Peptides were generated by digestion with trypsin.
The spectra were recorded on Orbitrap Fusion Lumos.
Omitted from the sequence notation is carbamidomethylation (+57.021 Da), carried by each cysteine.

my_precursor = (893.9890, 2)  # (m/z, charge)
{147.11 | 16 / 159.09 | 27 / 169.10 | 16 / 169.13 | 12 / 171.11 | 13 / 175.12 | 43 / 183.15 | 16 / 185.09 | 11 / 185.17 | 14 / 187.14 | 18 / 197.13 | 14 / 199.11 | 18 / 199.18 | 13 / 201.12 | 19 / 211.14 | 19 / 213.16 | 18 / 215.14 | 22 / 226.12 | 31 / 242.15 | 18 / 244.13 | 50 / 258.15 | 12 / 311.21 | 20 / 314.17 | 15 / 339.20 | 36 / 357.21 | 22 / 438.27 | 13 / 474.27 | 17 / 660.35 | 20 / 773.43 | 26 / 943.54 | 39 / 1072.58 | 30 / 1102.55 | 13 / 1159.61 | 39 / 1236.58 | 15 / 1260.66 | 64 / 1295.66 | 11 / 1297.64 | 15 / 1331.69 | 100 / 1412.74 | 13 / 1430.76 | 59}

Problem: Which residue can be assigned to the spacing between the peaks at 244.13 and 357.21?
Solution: Peak-to-peak difference 113.08; matches leucine or isoleucine (L/I), residue mass 113.08.

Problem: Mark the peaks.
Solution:
175.12	y1 +R
474.27	y4 +ALD
660.35	y5 +W
773.43	y6 +L
943.54	y8 +GI
1072.58	y9 +E
1159.61	y10 +S
1260.66	y11 +T
1331.69	y12 +A
1430.76	y13 +V
244.13	b3 +AAT
357.21	b4 +I
1412.74	y13-H2O
226.12	b3-H2O
339.20	b4-H2O
438.27	b5-H2O
171.11	int VA
185.17	int IV-CO
187.14	int TI-CO
197.13	int TI-H2O
213.16	int IV
215.14	int TI
159.09	Imm-W

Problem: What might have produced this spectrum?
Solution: AATIVATSEGILWALDR
Confidence: confident

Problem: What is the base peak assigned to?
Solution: m/z 1331.69 is labelled y12, which refers to the last 12 residues (ATSEGILWALDR), charge 1+.

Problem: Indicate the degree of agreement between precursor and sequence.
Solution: Compared with the calculated m/z (893.9885), the error amounts to +0.5 ppm.